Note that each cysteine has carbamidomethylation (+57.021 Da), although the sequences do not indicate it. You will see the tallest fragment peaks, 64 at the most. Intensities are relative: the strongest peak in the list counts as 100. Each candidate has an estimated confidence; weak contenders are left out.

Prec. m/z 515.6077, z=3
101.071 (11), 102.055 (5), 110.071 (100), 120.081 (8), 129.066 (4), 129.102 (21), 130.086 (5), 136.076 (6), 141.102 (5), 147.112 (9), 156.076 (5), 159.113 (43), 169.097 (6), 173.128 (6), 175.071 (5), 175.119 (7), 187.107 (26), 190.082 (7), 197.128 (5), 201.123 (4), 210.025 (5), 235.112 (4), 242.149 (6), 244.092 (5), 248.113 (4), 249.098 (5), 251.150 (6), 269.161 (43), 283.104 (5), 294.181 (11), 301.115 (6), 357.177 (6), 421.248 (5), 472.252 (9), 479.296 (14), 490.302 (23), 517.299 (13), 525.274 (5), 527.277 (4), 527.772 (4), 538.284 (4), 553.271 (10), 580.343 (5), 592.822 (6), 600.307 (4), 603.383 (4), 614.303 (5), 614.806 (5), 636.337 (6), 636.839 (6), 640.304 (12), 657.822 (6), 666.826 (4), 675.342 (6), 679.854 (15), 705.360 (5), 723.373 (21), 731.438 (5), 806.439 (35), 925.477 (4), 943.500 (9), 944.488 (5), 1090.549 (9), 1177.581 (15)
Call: VSSSIQHPETPLHI
Probability: 99%
Modifications: none
Precursor error: +1.2 ppm
Intensity explained: 60%
Bond coverage: 9 of 13
Protein: RNA-binding protein NOB1 (NOB1, Q9ULX3)
Observed mass: 1543.801 Da
Interpreted peaks:
mz,ion
110.071,imm. H
159.113,a2+
269.161,y2+
806.439,y7+
187.107,b2+
723.373,y13++
679.854,y12++
479.296,y4+
101.071,imm. Q
472.252,y8++
943.500,y8+
169.097,b2-H2O+
251.150,y2-H2O+
636.839,y11++ isotope
242.149,int(IQ)
173.128,int(SI-CO)
675.342,int(PETPLH)
592.822,y10++
636.337,y11++
102.055,imm. E
175.071,int(SS)
580.343,y5+
538.284,int(PETPL)
527.772,y9-NH3++
527.277,y9-H2O++
201.123,int(SI)

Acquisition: Source organism: Homo sapiens. Tandem mass spectra were obtained by HCD.